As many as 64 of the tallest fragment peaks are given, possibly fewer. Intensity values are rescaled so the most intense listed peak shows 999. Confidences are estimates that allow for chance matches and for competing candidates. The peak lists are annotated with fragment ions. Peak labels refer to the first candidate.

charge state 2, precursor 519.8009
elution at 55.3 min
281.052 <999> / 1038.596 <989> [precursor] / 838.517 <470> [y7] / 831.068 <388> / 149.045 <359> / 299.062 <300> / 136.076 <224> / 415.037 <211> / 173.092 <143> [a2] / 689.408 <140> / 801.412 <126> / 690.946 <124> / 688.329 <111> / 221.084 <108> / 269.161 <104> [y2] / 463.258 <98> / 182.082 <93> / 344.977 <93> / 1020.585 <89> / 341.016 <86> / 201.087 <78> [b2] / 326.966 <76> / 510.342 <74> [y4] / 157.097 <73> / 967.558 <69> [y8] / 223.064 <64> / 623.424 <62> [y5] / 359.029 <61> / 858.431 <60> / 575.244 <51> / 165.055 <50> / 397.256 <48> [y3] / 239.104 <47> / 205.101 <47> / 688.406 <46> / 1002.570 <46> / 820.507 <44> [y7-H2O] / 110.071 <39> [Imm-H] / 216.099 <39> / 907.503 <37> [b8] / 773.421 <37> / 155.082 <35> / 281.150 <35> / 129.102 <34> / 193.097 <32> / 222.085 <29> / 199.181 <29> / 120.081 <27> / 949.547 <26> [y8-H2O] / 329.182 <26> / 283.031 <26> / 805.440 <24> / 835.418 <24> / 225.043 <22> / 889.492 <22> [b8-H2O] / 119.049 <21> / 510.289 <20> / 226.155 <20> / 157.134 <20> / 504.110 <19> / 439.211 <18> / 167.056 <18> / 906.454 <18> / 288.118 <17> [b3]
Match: AESQILKHL
How sure: 99%
Lower-ranked matches: nothing close
Formula: C46H79N13O14
Explained intensity: 32%
Bond coverage: 8 of 8
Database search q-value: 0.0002
Protein's organism: Homo sapiens

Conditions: organism=Homo sapiens. Experimental condition: material: primary tumor tissue (colon); clinical group: colorectal signet ring cell carcinoma; extract: HLA class I peptides (W6/32 immunoprecipitation). Note that the peptides were measured with no protease digestion. Mass spectrometer: Orbitrap Ascend.